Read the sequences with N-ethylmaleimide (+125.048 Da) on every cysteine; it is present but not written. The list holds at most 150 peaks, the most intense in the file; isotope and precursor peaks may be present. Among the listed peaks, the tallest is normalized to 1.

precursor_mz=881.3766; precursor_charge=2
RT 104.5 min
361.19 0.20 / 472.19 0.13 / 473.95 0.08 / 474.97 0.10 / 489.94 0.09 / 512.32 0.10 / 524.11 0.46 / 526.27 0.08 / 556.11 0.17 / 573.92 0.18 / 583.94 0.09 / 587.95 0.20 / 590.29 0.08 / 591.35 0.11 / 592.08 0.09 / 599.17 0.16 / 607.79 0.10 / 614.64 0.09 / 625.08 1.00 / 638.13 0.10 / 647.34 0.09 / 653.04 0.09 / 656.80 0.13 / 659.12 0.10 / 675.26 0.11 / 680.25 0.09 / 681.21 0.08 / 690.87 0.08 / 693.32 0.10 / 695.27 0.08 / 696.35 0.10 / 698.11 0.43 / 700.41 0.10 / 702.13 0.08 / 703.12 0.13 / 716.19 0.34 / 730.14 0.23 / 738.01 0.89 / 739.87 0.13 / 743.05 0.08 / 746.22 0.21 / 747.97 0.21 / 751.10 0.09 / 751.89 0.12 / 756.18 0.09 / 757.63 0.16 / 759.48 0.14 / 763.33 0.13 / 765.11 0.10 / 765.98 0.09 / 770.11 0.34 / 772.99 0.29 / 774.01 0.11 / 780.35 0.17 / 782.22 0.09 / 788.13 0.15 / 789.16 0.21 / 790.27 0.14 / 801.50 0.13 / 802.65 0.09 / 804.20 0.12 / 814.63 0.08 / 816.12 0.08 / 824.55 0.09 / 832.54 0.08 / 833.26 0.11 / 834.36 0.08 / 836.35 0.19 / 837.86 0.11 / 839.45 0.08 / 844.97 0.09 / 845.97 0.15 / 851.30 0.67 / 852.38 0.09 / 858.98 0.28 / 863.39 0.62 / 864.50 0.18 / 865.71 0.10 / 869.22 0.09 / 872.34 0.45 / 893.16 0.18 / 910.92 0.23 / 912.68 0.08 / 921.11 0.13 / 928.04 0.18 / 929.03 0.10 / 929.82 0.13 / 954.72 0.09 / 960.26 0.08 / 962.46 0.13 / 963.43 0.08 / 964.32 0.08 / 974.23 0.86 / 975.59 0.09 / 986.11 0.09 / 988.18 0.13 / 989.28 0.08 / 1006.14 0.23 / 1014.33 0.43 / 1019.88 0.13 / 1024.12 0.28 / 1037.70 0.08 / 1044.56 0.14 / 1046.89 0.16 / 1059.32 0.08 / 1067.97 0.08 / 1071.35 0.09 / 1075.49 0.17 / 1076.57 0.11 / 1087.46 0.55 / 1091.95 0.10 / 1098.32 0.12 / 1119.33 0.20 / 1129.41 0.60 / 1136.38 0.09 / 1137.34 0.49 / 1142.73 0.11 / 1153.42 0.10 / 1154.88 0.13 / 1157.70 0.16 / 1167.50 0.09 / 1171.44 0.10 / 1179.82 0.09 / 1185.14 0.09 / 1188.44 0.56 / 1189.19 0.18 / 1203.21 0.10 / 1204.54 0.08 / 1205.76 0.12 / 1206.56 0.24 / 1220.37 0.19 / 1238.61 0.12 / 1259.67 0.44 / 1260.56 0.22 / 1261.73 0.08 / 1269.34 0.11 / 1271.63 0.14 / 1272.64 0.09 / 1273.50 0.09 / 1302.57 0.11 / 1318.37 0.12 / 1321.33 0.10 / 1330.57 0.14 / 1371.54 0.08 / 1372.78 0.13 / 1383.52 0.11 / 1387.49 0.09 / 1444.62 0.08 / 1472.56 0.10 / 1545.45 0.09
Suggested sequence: TDGCMDYLLTYADR
Confidence: secure
Competing matches: none
Modified residues: only the fixed ones
Calculated monoisotopic mass: 1760.7386 Da
Observed mass: 1760.739 Da
Order not fixed by the main ion series: T1-D2, G3-M5, D13-R14
Annotated peaks: [(625.08, "y5"), (738.01, "y6"), (851.30, "y7"), (1129.41, "y9"), (1137.34, "b9"), (524.11, "y4"), (872.34, "parent-18^2+"), (1014.33, "y8"), (1024.12, "b8"), (1006.14, "b8-18"), (747.97, "b6"), (361.19, "y3"), (1119.33, "b9-18"), (1220.37, "b10-18"), (893.16, "b7-18"), (1472.56, "b12"), (852.38, "y7 M+1"), (1545.45, "y12"), (473.95, "a4"), (1444.62, "a12")]

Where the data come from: Proteins were proteolysed with trypsin. Spectra were acquired by CID fragmentation; the instrument was Orbitrap Fusion Lumos. Low-resolution MS/MS; allow 0.5 m/z on fragment masses.